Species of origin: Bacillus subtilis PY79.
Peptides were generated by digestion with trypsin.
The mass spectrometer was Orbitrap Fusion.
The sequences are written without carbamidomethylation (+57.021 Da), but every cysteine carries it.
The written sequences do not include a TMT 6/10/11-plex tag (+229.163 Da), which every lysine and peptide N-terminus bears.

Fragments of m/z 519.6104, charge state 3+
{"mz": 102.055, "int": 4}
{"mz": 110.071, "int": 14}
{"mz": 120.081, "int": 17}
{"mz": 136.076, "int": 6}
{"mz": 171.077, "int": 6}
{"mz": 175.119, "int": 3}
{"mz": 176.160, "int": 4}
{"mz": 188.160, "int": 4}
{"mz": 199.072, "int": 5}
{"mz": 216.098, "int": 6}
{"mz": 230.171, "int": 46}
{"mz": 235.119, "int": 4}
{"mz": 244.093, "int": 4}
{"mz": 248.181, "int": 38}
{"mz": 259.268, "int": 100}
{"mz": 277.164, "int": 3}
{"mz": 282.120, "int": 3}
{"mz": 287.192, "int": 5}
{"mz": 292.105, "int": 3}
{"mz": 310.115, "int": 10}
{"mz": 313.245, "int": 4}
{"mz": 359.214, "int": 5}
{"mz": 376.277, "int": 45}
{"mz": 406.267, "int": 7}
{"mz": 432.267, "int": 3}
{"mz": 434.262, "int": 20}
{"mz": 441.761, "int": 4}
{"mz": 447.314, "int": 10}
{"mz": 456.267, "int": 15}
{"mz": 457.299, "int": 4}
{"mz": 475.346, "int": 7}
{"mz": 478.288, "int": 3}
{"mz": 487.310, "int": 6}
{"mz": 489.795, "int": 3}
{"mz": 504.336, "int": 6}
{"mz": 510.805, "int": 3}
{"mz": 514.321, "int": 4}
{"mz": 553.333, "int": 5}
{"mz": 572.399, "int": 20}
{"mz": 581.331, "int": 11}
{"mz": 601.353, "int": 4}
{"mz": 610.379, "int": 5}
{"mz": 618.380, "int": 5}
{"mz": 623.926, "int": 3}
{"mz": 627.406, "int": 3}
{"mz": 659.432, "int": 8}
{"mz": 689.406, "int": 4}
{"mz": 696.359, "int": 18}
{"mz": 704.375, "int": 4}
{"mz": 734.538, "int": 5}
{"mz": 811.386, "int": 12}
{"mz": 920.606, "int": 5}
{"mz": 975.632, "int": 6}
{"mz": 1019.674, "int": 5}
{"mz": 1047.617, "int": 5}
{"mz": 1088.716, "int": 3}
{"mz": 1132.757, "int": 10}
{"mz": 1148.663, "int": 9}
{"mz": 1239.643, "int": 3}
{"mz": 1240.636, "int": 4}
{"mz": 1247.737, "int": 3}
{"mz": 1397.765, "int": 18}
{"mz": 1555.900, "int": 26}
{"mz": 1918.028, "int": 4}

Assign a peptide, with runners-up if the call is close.
1. GFFDDQNQK	secure

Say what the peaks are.
  120.081 Imm-F
  230.171 tag ion
  287.192 b1
  376.277 y1
  406.267 a2
  434.262 b2
  487.310 y2-NH3
  504.336 y2
  553.333 a3
  581.331 b3
  601.353 y3-NH3
  618.380 y3
  696.359 b4
  811.386 b5

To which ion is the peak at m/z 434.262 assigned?
Ion b2 is the peak at m/z 434.262: the first 2 residues (GF), charge 1+.

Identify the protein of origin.
Putative antitoxin YutD (yutD, O32127), residues 51 to 59.